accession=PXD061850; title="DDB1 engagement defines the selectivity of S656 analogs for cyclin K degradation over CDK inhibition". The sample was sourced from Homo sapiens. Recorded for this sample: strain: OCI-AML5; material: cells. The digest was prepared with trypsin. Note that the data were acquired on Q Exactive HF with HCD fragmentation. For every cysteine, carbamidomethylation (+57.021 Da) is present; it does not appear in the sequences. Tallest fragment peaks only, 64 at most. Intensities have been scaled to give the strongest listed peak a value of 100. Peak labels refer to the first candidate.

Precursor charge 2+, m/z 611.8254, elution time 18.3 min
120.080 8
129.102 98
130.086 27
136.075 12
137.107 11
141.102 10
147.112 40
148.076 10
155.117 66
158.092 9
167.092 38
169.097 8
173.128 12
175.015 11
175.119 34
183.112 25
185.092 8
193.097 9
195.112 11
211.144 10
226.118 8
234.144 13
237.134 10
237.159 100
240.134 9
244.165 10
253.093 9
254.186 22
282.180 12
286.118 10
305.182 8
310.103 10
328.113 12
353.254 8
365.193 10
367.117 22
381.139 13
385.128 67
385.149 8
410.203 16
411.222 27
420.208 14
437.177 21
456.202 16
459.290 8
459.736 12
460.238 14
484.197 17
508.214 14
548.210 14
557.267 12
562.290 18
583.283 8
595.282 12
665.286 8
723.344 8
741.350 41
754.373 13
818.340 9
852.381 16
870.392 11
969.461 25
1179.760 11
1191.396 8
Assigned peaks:
y1 +K	147.112
y2 +S	234.144
y3 +A	305.182
y4 +D	420.208
y5 +H	557.267
y7 +PS	741.350
y8 +E	870.392
y9 +V	969.461
b2 +[Delta:H(2)C(2)]-VK	254.186
b3 +V	353.254
b8 2+	459.736
y1-H2O	129.102
y1-NH3	130.086
y7-H2O	723.344
y8-H2O	852.381
b2-NH3	237.159
int. PSHD	437.177
int. PSHDA	508.214
b8 2+ isotope	460.238
Best hit: [Delta:H(2)C(2)]-VKVEPSHDASK 0.65